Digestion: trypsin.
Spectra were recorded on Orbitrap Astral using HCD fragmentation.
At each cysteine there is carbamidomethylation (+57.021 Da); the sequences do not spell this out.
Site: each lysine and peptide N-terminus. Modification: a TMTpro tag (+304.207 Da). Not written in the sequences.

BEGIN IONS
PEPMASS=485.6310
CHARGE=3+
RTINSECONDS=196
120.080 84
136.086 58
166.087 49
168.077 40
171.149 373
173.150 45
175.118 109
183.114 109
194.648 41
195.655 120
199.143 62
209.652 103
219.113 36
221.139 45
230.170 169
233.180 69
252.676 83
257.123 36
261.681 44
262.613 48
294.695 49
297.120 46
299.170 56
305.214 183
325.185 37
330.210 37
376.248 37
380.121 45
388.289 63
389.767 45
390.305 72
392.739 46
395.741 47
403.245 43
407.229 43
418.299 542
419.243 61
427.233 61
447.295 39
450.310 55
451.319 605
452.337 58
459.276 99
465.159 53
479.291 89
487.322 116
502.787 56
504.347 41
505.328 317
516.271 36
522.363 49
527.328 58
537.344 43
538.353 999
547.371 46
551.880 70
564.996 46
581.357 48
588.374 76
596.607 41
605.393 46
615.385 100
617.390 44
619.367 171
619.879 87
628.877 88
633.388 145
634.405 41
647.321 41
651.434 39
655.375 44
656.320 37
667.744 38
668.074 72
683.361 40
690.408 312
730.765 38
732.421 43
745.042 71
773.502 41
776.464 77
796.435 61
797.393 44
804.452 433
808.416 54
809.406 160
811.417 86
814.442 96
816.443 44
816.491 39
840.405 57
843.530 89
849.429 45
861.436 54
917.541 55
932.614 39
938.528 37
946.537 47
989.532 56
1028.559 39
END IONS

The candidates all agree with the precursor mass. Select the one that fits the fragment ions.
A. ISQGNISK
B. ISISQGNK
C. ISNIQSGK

Result: A, ISQGNISK.

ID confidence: confident
Ions assigned: 305.214 -> whole tag | 390.305 -> a1 | 403.245 -> y5-NH3²⁺ | 418.299 -> b1 | 451.319 -> y1 | 487.322 -> b2-H2O | 505.328 -> b2 | 538.353 -> y2 | 605.393 -> a3 | 615.385 -> b3-H2O | 633.388 -> b3 | 634.405 -> y3-NH3 | 651.434 -> y3 | 690.408 -> b4 | 804.452 -> b5 | 917.541 -> b6